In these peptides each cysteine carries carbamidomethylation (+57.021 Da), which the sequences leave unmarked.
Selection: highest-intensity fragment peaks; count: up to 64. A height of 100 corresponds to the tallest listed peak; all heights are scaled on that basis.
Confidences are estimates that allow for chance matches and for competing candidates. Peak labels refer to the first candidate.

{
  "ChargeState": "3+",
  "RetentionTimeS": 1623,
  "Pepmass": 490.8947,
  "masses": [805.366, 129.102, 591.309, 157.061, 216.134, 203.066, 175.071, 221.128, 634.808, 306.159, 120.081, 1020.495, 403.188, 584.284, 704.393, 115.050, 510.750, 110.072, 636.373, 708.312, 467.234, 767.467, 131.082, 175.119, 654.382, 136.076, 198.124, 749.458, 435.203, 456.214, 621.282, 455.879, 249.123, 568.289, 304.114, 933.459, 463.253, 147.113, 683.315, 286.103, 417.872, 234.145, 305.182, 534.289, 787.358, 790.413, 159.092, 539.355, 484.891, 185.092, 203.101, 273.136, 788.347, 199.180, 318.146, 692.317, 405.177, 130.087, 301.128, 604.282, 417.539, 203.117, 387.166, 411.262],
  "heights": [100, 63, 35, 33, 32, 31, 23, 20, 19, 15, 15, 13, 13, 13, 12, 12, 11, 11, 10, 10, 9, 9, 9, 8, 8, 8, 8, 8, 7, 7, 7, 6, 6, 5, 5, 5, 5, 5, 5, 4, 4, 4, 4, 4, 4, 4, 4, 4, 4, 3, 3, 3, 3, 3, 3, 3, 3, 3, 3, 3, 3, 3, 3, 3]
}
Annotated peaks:
- 805.366: y6
- 216.134: internal SK
- 203.066: b2
- 175.071: a2
- 221.128: internal TF-CO
- 634.808: y10(2+)
- 306.159: y2
- 120.081: imm(F)
- 1020.495: y8
- 403.188: y6(2+)
- 584.284: y9(2+)
- 510.750: y8(2+)
- 708.312: y5
- 467.234: y7(2+)
- 175.119: y1
- 198.124: internal SK-H2O
- 435.203: y3
- 621.282: y4
- 249.123: internal TF
- 304.114: b3
- 933.459: y7
- 683.315: y11-H2O(2+)
- 286.103: b3-H2O
- 787.358: y6-H2O
- 159.092: imm(W)
- 484.891: precursor-H2O(3+)
- 185.092: internal PS
- 788.347: y6-NH3
- 692.317: y11(2+)
Plausible peptides:
1. SDTFSKPSWEMR 99%
PTMs: none; Precursor error: +0.9 ppm; Intensity explained: 57%; Backbone bonds with an ion: 11 of 11; Order taken from the database: none
Likely co-fragmented peptide: EVKPSILIGASAASK (3+), giving y1 147.113, y2 234.145, y3 305.182, y5 463.253, y6 534.289, y7 591.309, b6 654.382, y8 704.393, b7 767.467

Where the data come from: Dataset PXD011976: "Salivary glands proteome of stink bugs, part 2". The biological material was derived from Nezara viridula. The sample: material: salivary glands; sex and stage: mature female; extract: soluble protein extract, trypsin digest. Protease: trypsin. Mass spectrometer: Q Exactive Plus.